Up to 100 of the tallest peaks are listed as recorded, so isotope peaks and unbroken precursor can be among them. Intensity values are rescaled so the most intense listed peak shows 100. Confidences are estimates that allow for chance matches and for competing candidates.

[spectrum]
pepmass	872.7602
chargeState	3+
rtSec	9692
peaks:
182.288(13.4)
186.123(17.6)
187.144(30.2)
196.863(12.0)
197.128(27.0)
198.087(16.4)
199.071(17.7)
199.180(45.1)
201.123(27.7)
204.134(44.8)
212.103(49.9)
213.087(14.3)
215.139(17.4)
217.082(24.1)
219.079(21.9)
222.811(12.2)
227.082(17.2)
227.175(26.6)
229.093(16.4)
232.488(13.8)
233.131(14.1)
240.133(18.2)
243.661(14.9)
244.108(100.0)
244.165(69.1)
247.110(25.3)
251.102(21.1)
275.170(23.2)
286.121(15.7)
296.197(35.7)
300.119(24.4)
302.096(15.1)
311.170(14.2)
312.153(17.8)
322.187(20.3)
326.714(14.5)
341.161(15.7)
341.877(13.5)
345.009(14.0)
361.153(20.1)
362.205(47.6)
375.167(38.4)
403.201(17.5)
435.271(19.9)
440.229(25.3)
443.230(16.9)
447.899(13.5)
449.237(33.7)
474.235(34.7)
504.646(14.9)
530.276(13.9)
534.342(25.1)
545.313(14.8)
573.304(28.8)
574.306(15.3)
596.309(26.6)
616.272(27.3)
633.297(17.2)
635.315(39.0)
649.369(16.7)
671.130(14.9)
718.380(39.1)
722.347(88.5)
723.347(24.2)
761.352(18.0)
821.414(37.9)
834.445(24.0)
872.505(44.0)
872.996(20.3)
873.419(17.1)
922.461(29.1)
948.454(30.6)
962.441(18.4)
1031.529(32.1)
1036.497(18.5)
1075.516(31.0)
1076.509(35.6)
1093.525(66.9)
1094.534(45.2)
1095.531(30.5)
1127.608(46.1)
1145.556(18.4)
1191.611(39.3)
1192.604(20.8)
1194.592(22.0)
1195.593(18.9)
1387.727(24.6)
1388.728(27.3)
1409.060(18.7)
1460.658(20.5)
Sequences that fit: {"ASFNNVM[+15.9949]VTITDTLGNTVSWSSAGK": "firm"}
Modified residues: oxidation on M7 | Elemental formula: C112H178N30O40S | Theoretical neutral mass: 2615.2537 Da | Share of listed intensity explained: 32% | Backbone bonds with an ion: 12 of 24 | Protein match: Small ribosomal subunit protein uS11 (rpsK, Q8KAJ6) | Order not shown by the fragments: A1-V6, M7-I10, D12-G15, G24-K25
Assigned peaks: 186.123 y2-H2O, 204.134 y2, 275.170 y3, 361.153 internal NVM[+15.9949], 362.205 y4, 449.237 y5, 474.235 internal TVSW, 616.272 b6-NH3, 633.297 b6, 635.315 y6, 722.347 y7, 723.347 y7+i, 821.414 y8, 922.461 y9, 962.441 b9-H2O, 1036.497 y10, 1075.516 b10-H2O, 1076.509 b10-NH3, 1093.525 b10, 1094.534 b10+i, 1095.531 b10+2i, 1194.592 b11, 1195.593 b11+i
Another precursor seems to contribute: ILSIADEGVSATEAYNM[+15.9949]ANDVLFR (3+), giving 227.175 b2, 322.187 y2, 435.271 y3, 534.342 y4, 649.369 y5, 834.445 y7

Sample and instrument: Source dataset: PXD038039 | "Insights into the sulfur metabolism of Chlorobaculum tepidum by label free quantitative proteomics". The specimen is from Chlorobaculum tepidum TLS. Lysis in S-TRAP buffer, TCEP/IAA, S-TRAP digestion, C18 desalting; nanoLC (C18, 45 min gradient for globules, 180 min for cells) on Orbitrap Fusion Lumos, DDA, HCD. Experimental condition: material: whole cell lysate; time: 40 hours post incubation. For digestion, trypsin was used. Tandem mass spectra were obtained by HCD.